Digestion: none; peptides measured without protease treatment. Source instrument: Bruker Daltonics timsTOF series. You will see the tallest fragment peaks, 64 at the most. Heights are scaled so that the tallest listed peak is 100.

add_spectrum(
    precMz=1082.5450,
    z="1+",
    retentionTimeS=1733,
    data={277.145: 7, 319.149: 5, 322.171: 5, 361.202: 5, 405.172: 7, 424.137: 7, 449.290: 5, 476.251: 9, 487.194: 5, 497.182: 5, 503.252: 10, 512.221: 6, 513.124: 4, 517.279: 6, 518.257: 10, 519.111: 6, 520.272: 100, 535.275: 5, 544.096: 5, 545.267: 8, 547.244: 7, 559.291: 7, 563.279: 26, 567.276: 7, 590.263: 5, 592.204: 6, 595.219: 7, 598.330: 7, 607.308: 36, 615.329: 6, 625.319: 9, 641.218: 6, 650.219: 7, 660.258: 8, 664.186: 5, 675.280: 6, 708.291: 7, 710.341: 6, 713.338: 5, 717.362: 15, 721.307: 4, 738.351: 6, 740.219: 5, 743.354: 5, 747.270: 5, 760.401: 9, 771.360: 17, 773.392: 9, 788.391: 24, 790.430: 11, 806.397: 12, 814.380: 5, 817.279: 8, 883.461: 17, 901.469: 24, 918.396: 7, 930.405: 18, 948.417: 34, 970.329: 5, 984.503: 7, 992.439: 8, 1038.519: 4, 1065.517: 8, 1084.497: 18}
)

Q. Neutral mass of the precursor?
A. The m/z less the proton mass (1.00728), all multiplied by 1, is 1081.538 Da.

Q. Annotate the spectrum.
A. 520.272 (y4); 607.308 (y5 +S); 806.397 (y7 +AQ); 476.251 (b4); 563.279 (b5 +S); 788.391 (b7 +PQ); 901.469 (b8 +L); 503.252 (y4-NH3); 717.362 (y6-H2O); 545.267 (b5-H2O); 771.360 (b7-NH3); 883.461 (b8-H2O); 760.401 (a7); 1065.517 (prec-NH3)

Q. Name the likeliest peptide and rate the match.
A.
1. YLAQSPQLY (99%)

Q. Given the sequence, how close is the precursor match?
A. The error is -6.2 ppm relative to the theoretical m/z of 1082.5517.

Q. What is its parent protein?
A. Aspartate--tRNA ligase, cytoplasmic (DARS1, P14868), residues 245 to 253.